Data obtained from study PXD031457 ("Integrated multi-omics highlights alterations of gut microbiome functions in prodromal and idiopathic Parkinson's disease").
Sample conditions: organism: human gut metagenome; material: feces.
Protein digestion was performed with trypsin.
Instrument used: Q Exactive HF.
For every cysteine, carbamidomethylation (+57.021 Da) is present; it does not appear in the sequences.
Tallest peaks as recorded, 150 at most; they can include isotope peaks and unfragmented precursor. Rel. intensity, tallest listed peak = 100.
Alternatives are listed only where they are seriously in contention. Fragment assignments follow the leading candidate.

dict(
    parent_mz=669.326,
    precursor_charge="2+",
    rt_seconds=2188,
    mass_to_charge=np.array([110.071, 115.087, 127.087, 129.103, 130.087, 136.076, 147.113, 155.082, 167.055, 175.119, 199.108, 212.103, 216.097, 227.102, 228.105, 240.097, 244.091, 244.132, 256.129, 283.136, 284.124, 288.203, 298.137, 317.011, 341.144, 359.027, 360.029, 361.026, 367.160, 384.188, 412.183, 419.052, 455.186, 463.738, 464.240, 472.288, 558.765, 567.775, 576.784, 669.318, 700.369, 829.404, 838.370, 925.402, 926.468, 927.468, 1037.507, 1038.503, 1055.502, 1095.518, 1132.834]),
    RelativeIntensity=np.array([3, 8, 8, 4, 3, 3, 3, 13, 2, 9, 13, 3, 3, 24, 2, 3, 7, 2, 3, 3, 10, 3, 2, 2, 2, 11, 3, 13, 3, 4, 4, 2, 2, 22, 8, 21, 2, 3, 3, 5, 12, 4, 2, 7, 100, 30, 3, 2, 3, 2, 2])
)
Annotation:
127.087: internal GP-CO
155.082: internal GP
175.119: y1
199.108: internal PE-CO
212.103: internal NP
216.097: internal EN-CO
227.102: internal PE
228.105: internal PE isotope
244.091: internal EN
283.136: b4
284.124: internal GPE
288.203: y2
341.144: internal PEN
384.188: a5
412.183: b5
455.186: internal PENN
463.738: y8²⁺
464.240: y8²⁺ isotope
472.288: y4
567.775: y10-H2O²⁺
576.784: y10²⁺
669.318: p²⁺
700.369: y6
829.404: y7
926.468: y8
927.468: y8 isotope
1037.507: y9-H2O
1038.503: y9-H2O isotope
1055.502: y9
Assignment: AGGPEPENNPSLR
Est. probability: 99%
PTMs: none; Share of listed intensity explained: 79%; Cleavages seen: 8 of 12; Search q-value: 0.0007; Neutral mass: 1336.637 Da; Order not shown by the fragments: A1-G3, P10-S11